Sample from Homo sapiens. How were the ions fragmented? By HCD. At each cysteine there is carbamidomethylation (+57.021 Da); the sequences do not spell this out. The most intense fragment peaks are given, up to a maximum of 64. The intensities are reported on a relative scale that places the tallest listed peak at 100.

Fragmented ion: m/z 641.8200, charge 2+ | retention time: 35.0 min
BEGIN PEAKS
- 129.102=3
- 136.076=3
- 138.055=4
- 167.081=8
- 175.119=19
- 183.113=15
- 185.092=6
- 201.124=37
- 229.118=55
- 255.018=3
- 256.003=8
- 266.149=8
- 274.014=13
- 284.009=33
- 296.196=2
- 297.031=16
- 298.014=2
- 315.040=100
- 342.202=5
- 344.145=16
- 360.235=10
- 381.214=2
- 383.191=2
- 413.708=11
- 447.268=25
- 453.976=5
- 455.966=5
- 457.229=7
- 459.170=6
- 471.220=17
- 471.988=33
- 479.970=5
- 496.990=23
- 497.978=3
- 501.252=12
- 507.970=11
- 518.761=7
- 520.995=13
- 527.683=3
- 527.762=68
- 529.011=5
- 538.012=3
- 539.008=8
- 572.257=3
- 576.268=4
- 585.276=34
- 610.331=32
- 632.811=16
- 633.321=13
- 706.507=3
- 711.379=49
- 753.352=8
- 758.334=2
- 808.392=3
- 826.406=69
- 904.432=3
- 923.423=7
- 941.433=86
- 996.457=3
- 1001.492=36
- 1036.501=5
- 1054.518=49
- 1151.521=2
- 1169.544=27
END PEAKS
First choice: LDLN[+0.9840]DTYSGKR (prob. 99%)
Mods: deamidation on N4 | Theoretical neutral mass: 1281.6201 Da | Precursor mass error: +4.2 ppm | Observed mass: 1281.625 Da
Labelled peaks:
175.119  y1
360.235  y3
447.268  y4
610.331  y5
711.379  y6
826.406  y7
413.708  y7++
941.433  y8
471.220  y8++
1054.518  y9
527.762  y9++
1169.544  y10
585.276  y10++
229.118  b2
342.202  b3
457.229  b4
572.257  b5
808.392  y7-H2O
923.423  y8-H2O
1036.501  y9-H2O
518.761  y9-H2O++
576.268  y10-H2O++
201.124  a2
632.811  parent-H2O++
344.145  int DLN[+0.9840]
459.170  int DLN[+0.9840]D
136.076  immonium Y